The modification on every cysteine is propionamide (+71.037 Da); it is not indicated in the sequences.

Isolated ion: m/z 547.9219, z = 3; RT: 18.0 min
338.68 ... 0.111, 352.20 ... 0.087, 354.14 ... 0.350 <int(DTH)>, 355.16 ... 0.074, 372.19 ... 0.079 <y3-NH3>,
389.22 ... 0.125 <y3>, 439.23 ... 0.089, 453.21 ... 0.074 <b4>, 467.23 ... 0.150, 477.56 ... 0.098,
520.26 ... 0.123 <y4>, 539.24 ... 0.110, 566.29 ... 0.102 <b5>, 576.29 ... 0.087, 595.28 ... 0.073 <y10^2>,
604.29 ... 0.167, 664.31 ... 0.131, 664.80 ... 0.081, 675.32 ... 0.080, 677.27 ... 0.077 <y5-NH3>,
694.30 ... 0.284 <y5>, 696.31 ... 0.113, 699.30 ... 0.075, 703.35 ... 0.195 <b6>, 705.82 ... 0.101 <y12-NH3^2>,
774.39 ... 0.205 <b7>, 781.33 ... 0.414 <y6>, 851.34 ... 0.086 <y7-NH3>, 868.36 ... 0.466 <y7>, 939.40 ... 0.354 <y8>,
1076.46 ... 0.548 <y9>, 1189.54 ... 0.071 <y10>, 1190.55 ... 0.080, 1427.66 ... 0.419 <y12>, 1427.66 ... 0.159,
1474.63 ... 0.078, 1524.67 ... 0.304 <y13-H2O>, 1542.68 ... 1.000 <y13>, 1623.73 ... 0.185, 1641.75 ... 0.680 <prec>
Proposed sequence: VDTHIHASSCMNQK
Confidence: near certain
Modified residues: only the fixed ones
Monoisotopic mass: 1640.7399 Da
Mass error: +2.4 ppm
Backbone bonds with an ion: 10 of 13
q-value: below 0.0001
From protein: AMP deaminase 2 (AMPD2, Q01433)
Species: Homo sapiens
Residues the ladder does not order: T3-H4, N12-K14

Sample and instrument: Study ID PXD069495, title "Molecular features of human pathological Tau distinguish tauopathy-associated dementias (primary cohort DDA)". The sample originates from Homo sapiens. Sample conditions: material: cerebral cortex; clinical group: Alzheimer disease; extract: sarkosyl-insoluble fraction. Enzyme used for proteolysis: trypsin. These spectra were measured on timsTOF Pro.